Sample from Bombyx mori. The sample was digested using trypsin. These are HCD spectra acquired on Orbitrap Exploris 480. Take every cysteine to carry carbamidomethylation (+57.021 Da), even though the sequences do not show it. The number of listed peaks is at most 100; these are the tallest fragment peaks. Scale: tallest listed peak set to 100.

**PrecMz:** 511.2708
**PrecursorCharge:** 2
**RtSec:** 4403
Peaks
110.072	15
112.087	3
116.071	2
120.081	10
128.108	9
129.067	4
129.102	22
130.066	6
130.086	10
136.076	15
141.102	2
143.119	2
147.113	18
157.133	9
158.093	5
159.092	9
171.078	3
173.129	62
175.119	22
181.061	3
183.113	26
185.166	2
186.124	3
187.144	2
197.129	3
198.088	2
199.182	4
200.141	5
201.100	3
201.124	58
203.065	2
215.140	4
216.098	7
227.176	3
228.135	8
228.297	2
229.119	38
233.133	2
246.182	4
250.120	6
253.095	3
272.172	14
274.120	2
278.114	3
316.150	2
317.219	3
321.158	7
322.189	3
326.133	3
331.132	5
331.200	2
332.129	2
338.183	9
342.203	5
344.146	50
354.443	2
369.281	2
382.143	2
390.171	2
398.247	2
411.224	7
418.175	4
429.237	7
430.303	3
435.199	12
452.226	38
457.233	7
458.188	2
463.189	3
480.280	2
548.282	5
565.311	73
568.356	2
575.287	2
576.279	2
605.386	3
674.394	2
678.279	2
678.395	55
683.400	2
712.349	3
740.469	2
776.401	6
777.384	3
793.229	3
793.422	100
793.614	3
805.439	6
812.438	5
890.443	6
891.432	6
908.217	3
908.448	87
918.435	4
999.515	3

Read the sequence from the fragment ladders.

A precursor at m/z 511.2708 with charge 2+ means a neutral mass of 1020.527 Da.

y series read C-terminus first; origin at water plus a proton (19.018):
y1 175.119: +156.101 = R
y2 338.183: +163.064 = Y
y3 452.226: +114.043 = N
y4 565.311: +113.085 = L/I
y5 678.395: +113.084 = L/I
y6 793.422: +115.027 = D
y7 908.448: +115.026 = D
Remaining mass between the last y ion and MH+: 113.09 = L/I

From a start of one proton (1.007), the b ions read from the N-terminal end:
b2 229.119: +228.112 = a gap that fits D + L/I, or E + V, or M + P (order open)
b3 344.146: +115.027 = D
b4 457.233: +113.087 = L/I

LDDLLNYR, calculated mass 1020.524 Da, is the peptide that was matched. The steps do not tell L from I, so the letters chosen there are not shown by the ladders.

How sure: high
Fragment assignments: 175.119 [y(1)] | 338.183 [y(2)] | 452.226 [y(3)] | 565.311 [y(4)] | 678.395 [y(5)] | 793.422 [y(6)] | 908.448 [y(7)] | 229.119 [b(2)] | 344.146 [b(3)] | 457.233 [b(4)] | 158.093 [y(1)-NH3] | 321.158 [y(2)-NH3] | 435.199 [y(3)-NH3] | 548.282 [y(4)-NH3] | 776.401 [y(6)-NH3] | 890.443 [y(7)-H2O] | 326.133 [b(3)-H2O] | 201.124 [a(2)] | 316.150 [a(3)] | 429.237 [a(4)] | 199.182 [int(LL-CO)] | 200.141 [int(LN-CO)] | 227.176 [int(LL)] | 228.135 [int(LN)] | 250.120 [int(NY-CO)] | 278.114 [int(NY)] | 342.203 [int(DLL)] | 112.087 [imm R-NH3] | 136.076 [imm Y]